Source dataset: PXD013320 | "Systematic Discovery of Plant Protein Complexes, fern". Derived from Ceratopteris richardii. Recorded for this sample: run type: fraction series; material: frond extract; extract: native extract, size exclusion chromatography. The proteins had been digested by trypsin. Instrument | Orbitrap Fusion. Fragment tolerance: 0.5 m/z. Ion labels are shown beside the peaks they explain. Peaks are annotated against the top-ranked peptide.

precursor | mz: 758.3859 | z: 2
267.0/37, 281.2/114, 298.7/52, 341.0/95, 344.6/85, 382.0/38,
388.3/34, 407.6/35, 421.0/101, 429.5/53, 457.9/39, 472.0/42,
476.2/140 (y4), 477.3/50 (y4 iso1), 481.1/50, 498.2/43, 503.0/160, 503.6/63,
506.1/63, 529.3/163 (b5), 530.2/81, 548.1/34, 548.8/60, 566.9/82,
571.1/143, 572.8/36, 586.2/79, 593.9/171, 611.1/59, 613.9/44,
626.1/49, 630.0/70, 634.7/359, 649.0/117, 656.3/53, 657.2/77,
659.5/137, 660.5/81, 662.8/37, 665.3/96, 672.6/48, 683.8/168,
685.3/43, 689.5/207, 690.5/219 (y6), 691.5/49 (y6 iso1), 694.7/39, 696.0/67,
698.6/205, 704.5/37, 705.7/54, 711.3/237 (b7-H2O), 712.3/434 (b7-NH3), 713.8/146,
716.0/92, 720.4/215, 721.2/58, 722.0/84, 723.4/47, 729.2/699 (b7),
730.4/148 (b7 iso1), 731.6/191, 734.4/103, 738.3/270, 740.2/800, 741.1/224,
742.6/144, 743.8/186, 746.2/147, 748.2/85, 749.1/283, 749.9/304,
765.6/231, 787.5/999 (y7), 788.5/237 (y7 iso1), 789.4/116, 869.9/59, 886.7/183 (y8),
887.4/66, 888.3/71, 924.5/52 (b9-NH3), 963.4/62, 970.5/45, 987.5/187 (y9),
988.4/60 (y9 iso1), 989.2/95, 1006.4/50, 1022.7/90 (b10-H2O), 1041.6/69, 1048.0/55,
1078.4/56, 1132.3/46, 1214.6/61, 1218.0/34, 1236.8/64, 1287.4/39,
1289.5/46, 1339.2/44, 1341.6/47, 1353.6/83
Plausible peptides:
- GVDEQTVPDVSLTR: 99%
Chemical formula: C63H106N18O25; Theoretical neutral mass: 1514.7577 Da; Explained intensity: 31%; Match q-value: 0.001; Source protein: Photosystem II reaction center Psb28 protein (KP509_07G032000, A0A8T2UFK4)